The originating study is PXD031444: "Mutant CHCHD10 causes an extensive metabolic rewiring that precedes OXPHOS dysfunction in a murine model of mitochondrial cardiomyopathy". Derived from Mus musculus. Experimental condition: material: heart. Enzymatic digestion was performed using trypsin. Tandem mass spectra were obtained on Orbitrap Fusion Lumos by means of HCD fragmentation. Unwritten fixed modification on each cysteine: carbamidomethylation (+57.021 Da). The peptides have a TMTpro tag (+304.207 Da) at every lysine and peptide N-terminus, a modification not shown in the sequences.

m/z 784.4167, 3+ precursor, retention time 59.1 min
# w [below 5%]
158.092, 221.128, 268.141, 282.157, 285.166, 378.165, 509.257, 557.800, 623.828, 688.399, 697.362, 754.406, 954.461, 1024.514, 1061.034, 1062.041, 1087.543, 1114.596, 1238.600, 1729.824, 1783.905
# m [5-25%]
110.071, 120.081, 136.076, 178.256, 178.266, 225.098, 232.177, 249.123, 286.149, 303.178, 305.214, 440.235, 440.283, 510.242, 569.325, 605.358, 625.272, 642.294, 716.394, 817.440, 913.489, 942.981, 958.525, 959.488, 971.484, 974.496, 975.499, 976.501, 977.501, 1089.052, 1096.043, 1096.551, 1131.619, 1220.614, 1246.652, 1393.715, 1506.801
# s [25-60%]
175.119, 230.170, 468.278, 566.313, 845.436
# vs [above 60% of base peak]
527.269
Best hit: YTFEIFDGKDSHQR - confident
Molecular formula: C94[13C]14H161N23[15N]4O31 | Calculated monoisotopic mass: 2350.2203 Da | Explained intensity: 69% | Species: Mus musculus | Precursor neutral mass: 2350.228 Da | Stretches of unproven order: G8-K9
Assigned peaks:
y4	527.269
y7++	566.313
b4	845.436
b1	468.278
y1	175.119
y7	1131.619
b2	569.325
a1	440.283
intact tag	305.214
b7	1220.614
b5	958.525
y2	303.178
b3	716.394
y3	440.235
y9	1393.715
y5	642.294
immonium F	120.081
immonium Y	136.076
y8	1246.652
y2-NH3	286.149
b13++	1089.052
y4-NH3	510.242
int. DGK	605.358
immonium H	110.071
y5-NH3	625.272
int. SH	225.098
a4	817.440
y10	1506.801
int. TF	249.123
int. TFE	378.165
y2-H2O	285.166
a3	688.399
int. TF-CO	221.128
y7-NH3++	557.800
y4-H2O	509.257
y9++	697.362
y1-NH3	158.092
y8++	623.828
y7-NH3	1114.596